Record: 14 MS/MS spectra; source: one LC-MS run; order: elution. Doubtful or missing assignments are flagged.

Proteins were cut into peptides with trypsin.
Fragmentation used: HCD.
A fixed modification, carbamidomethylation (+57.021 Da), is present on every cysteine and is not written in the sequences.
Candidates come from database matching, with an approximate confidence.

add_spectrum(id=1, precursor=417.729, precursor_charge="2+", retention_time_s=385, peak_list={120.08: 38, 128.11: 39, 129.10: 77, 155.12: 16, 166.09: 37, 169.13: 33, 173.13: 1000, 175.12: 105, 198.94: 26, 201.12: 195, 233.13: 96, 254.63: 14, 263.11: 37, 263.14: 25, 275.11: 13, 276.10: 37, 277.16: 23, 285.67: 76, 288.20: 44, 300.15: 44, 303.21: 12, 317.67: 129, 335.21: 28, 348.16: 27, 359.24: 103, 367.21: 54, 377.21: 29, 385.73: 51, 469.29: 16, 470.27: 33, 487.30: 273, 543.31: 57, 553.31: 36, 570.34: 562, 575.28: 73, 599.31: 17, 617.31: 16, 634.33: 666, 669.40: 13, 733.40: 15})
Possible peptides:
1) TVM(ox)QALR (very likely)
Assignments: 173.13 (a2), 634.33 (y5), 570.34 (y5-CH4SO), 487.30 (y4), 201.12 (b2), 317.67 (y5 2+), 175.12 (y1), 359.24 (y3), 285.67 (y5-CH4SO 2+), 367.21 (y6 2+), 385.73 (precursor-CH4SO 2+), 288.20 (y2), 276.10 (M(ox)Q internal), 470.27 (y4-NH3), 335.21 (y6-CH4SO 2+), 348.16 (b3), 469.29 (y4-H2O), 617.31 (y5-NH3), 733.40 (y6), 669.40 (y6-CH4SO)

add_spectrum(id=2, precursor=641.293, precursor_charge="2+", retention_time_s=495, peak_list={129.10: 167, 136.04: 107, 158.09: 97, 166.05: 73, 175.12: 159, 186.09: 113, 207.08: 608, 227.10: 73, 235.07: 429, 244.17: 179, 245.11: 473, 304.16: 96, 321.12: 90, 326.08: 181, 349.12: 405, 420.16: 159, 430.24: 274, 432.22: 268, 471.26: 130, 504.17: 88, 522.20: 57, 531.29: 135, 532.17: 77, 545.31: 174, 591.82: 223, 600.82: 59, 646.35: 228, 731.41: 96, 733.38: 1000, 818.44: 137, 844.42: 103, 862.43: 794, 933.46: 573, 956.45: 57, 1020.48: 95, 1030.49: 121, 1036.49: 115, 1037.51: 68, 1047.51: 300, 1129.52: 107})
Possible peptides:
1) SSSSDSSLTPGTR (very likely)
Assignments: 933.46 (y9), 430.24 (y4), 175.12 (y1), 818.44 (y8), 531.29 (y5), 158.09 (y1-NH3), 731.41 (y7)

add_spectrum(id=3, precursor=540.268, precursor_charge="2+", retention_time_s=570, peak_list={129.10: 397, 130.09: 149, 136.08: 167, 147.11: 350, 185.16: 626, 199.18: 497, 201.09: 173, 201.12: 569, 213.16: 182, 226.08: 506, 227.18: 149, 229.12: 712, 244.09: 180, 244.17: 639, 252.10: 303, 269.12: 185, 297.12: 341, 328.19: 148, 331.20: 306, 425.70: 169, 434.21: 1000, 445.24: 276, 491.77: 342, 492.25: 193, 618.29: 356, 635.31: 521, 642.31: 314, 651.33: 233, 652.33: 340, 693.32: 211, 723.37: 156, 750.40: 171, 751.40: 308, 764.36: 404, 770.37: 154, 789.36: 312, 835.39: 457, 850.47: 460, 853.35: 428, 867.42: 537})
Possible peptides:
1) ILCSNPTM(ox)K (likely)
Assignments: 199.18 (a2), 853.35 (y7), 129.10 (y1-H2O), 147.11 (y1), 789.36 (y7-CH4SO), 331.20 (y3-CH4SO), 693.32 (y6), 492.25 (y4), 130.09 (y1-NH3), 227.18 (b2)

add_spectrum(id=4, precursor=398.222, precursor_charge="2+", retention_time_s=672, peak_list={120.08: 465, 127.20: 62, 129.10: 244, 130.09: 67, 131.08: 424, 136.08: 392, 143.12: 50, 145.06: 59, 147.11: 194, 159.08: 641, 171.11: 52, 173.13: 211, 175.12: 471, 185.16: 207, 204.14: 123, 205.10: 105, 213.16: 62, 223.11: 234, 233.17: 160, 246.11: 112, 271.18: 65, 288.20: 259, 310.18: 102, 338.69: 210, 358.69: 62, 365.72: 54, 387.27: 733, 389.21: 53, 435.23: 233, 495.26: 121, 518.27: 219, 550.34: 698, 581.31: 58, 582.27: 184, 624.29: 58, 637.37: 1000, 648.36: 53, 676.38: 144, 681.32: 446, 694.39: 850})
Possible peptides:
1) TGSYVIR (very likely)
Assignments: 637.37 (y5), 694.39 (y6), 387.27 (y3), 550.34 (y4), 159.08 (b2), 175.12 (y1), 131.08 (a2), 136.08 (imm. Y), 288.20 (y2), 338.69 (y6-H2O 2+), 185.16 (VI-CO internal), 676.38 (y6-H2O), 246.11 (b3), 310.18 (y5-H2O 2+), 271.18 (y2-NH3), 213.16 (VI internal), 145.06 (GS internal), 389.21 (precursor-H2O 2+)

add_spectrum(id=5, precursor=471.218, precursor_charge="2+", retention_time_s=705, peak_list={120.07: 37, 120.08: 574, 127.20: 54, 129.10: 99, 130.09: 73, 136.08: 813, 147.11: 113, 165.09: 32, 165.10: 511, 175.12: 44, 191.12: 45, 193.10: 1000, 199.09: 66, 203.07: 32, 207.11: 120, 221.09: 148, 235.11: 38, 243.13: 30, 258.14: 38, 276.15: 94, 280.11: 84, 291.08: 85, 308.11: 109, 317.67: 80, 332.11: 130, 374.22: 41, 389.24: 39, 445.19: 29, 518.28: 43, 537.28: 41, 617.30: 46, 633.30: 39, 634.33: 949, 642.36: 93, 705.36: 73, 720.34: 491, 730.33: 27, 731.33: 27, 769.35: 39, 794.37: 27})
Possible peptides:
1) FCPYAQR (very likely)
Assignments: 634.33 (y5), 136.08 (imm. Y), 120.08 (imm. F), 207.11 (YA-CO internal), 308.11 (b2), 280.11 (a2), 317.67 (y5 2+), 617.30 (y5-NH3), 175.12 (y1), 537.28 (y4), 374.22 (y3), 235.11 (YA internal), 794.37 (y6)

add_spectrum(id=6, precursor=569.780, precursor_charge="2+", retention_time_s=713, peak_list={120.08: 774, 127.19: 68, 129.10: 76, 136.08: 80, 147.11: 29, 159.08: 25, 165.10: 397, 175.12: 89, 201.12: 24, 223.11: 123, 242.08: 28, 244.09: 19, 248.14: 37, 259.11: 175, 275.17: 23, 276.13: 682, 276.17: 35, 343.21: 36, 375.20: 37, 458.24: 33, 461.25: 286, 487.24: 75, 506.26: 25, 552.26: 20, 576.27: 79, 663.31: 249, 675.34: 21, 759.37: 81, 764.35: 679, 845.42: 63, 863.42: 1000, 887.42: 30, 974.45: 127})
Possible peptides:
1) FQVTSDGQTR (near certain)
Assignments: 863.42 (y8), 120.08 (imm. F), 276.13 (b2), 764.35 (y7), 461.25 (y4), 663.31 (y6), 259.11 (b2-NH3), 974.45 (y9-NH3), 175.12 (y1), 576.27 (y5), 487.24 (y9-H2O 2+), 248.14 (a2), 375.20 (b3), 276.17 (y2), 458.24 (b4-H2O), 201.12 (VT internal)

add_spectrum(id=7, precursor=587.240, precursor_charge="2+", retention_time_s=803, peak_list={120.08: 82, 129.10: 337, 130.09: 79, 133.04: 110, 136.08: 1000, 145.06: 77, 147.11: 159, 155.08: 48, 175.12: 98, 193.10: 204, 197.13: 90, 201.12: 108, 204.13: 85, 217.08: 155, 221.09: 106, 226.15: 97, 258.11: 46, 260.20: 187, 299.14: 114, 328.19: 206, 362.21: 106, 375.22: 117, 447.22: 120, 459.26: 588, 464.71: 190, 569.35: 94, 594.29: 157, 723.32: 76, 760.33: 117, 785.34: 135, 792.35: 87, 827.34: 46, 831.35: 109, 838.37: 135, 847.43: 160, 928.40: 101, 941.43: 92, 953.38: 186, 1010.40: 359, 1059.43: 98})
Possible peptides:
1) YGDDEFGNEK (near certain)
Assignments: 136.08 (imm. Y), 1010.40 (y9), 129.10 (y1-H2O), 193.10 (a2), 953.38 (y8), 147.11 (y1), 594.29 (y5), 838.37 (y7), 447.22 (y4), 221.09 (b2), 120.08 (imm. F), 130.09 (y1-NH3), 723.32 (y6)

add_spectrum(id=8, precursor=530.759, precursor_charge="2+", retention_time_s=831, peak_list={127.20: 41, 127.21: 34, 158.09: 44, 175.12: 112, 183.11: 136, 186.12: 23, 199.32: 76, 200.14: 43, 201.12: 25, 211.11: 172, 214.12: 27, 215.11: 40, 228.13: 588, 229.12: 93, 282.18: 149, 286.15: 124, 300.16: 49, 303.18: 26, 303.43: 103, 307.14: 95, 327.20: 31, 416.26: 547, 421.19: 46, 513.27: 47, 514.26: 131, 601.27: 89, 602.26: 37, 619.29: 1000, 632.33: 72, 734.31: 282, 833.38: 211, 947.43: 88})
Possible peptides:
1) LNVDPTNCK (near certain)
Assignments: 619.29 (y5), 228.13 (b2), 734.31 (y6), 833.38 (y7), 211.11 (b2-NH3), 307.14 (y2), 601.27 (y5-H2O), 947.43 (y8), 421.19 (y3), 200.14 (a2), 602.26 (y5-NH3), 327.20 (b3), 214.12 (NV internal), 186.12 (NV-CO internal)

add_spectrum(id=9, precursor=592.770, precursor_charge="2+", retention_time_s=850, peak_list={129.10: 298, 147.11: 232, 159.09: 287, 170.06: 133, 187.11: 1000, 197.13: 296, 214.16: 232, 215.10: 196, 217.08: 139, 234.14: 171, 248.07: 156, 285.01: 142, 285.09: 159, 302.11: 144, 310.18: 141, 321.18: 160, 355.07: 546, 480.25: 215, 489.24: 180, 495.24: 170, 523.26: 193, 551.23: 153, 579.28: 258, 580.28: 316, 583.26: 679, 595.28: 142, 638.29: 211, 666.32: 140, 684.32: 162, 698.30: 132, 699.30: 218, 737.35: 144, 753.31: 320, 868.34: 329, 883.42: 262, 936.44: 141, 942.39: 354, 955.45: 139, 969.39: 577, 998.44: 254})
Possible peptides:
1) WDAQTGEYSK (very likely)
Assignments: 583.26 (y5), 129.10 (y1-H2O), 159.09 (imm. W), 883.42 (y8), 998.44 (y9), 147.11 (y1), 234.14 (y2), 684.32 (y6), 302.11 (b2), 666.32 (y6-H2O)

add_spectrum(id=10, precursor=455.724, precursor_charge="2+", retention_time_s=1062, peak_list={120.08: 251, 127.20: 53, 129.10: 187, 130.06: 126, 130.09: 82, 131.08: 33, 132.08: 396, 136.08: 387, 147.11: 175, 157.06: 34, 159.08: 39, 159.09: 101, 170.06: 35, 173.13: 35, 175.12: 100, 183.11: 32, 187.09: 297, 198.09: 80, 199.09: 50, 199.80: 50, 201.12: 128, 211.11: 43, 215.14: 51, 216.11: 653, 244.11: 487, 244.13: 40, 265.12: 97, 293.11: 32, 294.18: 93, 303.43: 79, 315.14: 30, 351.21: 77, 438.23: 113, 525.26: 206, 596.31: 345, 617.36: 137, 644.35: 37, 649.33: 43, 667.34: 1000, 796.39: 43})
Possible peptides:
1) GWAASSGFK (near certain)
Assignments: 667.34 (y7), 216.11 (a2), 244.11 (b2), 596.31 (y6), 120.08 (imm. F), 525.26 (y5), 129.10 (y1-H2O), 147.11 (y1), 438.23 (y4), 159.09 (imm. W), 294.18 (y2), 130.09 (y1-NH3), 351.21 (y3), 649.33 (y7-H2O), 211.11 (y4-NH3 2+), 159.08 (AS internal), 131.08 (AS-CO internal), 315.14 (b3)

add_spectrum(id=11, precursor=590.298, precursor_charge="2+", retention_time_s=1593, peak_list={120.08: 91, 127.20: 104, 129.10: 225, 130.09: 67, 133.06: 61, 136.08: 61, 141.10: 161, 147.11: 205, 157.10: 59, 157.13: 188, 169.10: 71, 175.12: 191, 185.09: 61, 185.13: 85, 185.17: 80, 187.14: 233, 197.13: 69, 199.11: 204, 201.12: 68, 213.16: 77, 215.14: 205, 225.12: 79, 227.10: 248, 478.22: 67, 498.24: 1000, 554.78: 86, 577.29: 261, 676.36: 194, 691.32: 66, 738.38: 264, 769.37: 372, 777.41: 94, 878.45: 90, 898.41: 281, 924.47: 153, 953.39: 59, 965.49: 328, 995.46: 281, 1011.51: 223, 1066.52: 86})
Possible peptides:
1) LAPEYETAASK (very likely)
Assignments: 498.24 (y9 2+), 769.37 (y7), 995.46 (y9), 898.41 (y8), 129.10 (y1-H2O), 147.11 (y1), 157.13 (a2), 185.13 (b2), 130.09 (y1-NH3), 136.08 (imm. Y)

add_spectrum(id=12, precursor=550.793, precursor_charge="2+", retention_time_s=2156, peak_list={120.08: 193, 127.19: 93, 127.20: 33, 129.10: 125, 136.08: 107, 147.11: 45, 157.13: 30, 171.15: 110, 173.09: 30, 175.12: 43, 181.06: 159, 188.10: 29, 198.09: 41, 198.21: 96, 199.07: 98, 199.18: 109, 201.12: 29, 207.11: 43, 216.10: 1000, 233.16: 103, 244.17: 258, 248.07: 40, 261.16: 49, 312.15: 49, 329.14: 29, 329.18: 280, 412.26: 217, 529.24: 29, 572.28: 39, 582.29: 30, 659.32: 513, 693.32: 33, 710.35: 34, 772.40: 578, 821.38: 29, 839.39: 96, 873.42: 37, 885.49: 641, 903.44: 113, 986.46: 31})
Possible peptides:
1) SQLISCPAPK (near certain)
Assignments: 216.10 (b2), 885.49 (y8), 772.40 (y7), 659.32 (y6), 329.18 (b3), 244.17 (y2), 412.26 (y4), 129.10 (y1-H2O), 199.07 (b2-NH3), 312.15 (b3-NH3), 147.11 (y1), 198.09 (b2-H2O), 248.07 (SC internal), 188.10 (a2), 201.12 (IS internal)

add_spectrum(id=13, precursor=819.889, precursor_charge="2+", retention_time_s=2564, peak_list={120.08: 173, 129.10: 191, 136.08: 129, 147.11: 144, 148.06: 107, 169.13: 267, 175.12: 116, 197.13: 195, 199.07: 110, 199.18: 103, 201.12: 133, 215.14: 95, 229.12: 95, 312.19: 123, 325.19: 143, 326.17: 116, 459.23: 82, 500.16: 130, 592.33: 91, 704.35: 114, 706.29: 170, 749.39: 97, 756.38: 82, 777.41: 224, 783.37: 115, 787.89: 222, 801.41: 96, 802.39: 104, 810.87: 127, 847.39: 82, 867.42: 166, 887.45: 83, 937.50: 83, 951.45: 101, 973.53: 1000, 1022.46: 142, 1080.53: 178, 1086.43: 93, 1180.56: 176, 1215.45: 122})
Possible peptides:
1) ACGGNVNVYGIETER (likely)
Assignments: 1080.53 (y9), 867.42 (y7), 136.08 (imm. Y), 810.87 (precursor-H2O 2+), 175.12 (y1), 704.35 (y6)

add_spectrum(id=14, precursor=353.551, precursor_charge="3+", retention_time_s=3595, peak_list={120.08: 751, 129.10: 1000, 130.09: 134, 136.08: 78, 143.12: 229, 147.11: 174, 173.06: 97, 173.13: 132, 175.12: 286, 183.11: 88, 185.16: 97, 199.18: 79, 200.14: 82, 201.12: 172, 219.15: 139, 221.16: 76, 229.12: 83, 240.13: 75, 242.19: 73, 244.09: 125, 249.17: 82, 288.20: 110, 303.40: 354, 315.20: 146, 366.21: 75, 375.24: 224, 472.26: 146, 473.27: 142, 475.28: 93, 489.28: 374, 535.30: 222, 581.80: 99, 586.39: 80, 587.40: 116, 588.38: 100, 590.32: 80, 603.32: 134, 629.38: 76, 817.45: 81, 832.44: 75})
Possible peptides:
1) IKNITNSLR (near certain)
Assignments: 489.28 (y4), 175.12 (y1), 375.24 (y3), 472.26 (y4-NH3), 473.27 (y8 2+), 288.20 (y2), 817.45 (y7), 590.32 (y5), 242.19 (b2)